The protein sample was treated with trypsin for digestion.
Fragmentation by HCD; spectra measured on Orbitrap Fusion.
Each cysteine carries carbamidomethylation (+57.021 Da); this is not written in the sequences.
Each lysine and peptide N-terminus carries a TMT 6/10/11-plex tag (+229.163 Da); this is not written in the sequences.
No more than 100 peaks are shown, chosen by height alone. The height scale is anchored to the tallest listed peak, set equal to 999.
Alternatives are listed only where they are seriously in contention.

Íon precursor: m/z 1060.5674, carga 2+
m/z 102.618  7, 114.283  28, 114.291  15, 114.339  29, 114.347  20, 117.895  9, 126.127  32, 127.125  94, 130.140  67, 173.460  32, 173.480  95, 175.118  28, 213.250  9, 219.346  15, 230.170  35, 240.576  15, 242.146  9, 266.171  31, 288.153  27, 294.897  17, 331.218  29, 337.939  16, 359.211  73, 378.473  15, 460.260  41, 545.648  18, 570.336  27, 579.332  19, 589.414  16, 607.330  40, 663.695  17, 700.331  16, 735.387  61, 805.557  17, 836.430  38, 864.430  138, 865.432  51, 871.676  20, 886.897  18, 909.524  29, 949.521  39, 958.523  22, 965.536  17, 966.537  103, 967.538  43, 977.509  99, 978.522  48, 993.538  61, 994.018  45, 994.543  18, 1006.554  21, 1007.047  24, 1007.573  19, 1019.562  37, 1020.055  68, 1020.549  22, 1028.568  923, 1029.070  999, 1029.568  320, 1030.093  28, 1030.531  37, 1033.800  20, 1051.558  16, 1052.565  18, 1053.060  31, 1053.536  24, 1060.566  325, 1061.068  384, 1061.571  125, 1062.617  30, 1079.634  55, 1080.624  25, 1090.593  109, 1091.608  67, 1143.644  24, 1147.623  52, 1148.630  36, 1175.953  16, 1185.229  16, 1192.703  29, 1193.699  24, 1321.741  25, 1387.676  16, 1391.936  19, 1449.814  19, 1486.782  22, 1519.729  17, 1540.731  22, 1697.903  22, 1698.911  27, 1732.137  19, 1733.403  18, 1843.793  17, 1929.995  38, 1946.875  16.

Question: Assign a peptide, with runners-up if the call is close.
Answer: ETFQEILGPLEQLM[Oxidation]AR 0.99

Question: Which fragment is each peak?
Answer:
175.118  y_1+
1030.531  y_9+
359.211  b_1+
460.260  b_2+
607.330  b_3+
735.387  b_4+
864.430  b_5+
977.509  b_6+
1090.593  b_7+
1147.623  b_8+
1486.782  b_11+
570.336  y_5-CH4SO+
966.537  y_9-CH4SO+
1192.703  y_11-CH4SO+
1321.741  y_12-CH4SO+
331.218  a_1+
579.332  a_3+
836.430  a_5+
949.521  a_6+
1028.568  precursor-CH4SO++
1051.558  precursor-H2O++
1060.566  precursor++
230.170  tag ion
126.127  reporter ion
127.125  reporter ion
130.140  reporter ion
865.432  b_5+ iso1
967.538  y_9-CH4SO+ iso1
1029.070  precursor-CH4SO++ iso1
1029.568  precursor-CH4SO++ iso2
1061.068  precursor++ iso1
1061.571  precursor++ iso2
1148.630  b_8+ iso1
1193.699  y_11-CH4SO+ iso1

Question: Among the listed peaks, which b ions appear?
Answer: b1, b2, b3, b4, b5, b6, b7, b8 and b11.